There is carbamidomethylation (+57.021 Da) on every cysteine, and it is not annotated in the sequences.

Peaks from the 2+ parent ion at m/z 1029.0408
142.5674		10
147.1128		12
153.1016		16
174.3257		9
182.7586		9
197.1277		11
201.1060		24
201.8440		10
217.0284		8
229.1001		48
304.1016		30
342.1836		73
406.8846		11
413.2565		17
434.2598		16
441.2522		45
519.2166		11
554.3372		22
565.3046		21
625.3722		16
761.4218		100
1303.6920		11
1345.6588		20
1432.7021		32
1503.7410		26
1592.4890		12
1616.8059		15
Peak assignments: {"y1+": 147.1128, "internal PV": 197.1277, "a2+": 201.1060, "b2+": 229.1001, "b3+": 342.1836, "a4+": 413.2565, "y4+": 434.2598, "b4+": 441.2522, "b5+": 554.3372, "y5+": 565.3046, "b6+": 625.3722, "y7+": 761.4218, "y14+": 1432.7021, "y15+": 1503.7410}
Assignment: PMLVLASGDNQGIPVMSSIK
Reliability: 0.99
Modified residues: none; Theoretical neutral mass: 2056.0697 Da; Cleavages seen: 9 of 19; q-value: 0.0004; Protein match: Phosphatidylcholine-sterol acyltransferase (LCAT, Q2KIW4); Protein's organism: Bos taurus; Measured neutral mass: 2056.067 Da

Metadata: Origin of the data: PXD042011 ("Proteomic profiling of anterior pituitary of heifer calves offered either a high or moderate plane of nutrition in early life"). This sample is of Bos taurus origin. The sample: material: anterior pituitary; treatment: high plane of nutrition; time: 21 weeks of age. Protease used: trypsin. Instrument: Q Exactive HF (fragmentation by HCD).